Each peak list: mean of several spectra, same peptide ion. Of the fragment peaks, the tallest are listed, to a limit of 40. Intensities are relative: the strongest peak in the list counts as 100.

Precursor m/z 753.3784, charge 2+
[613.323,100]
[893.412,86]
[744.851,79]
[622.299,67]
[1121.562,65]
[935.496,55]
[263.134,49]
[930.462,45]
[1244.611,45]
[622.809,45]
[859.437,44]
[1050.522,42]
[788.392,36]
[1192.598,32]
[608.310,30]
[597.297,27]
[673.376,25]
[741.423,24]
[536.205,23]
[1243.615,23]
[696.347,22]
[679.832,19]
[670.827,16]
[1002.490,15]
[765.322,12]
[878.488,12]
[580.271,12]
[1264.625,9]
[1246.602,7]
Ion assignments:
m/z 263.134: y2
m/z 613.323: y6
m/z 741.423: y7
m/z 878.488: y8
m/z 935.496: y9
m/z 1050.522: y10
m/z 1121.562: y11
m/z 1192.598: y12
m/z 696.347: y15(2+)
m/z 765.322: b9
m/z 893.412: b10
m/z 1243.615: b14
m/z 622.299: b14(2+)
m/z 670.827: b15(2+)
m/z 1246.602: y13-NH3
m/z 744.851: prec-NH3(2+)
m/z 622.809: b14(2+)+i
Interpretation: NGAAAADGHKPGPVPF [secure, 99%]
Mods: none; Formula: C67H100N20O20; Calculated mass: 1504.7423 Da; Bond coverage: 10 of 15; Residues the ladder does not order: G2-A4, P11-V14

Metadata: Biological source: Zea mays. Fragmentation | CID.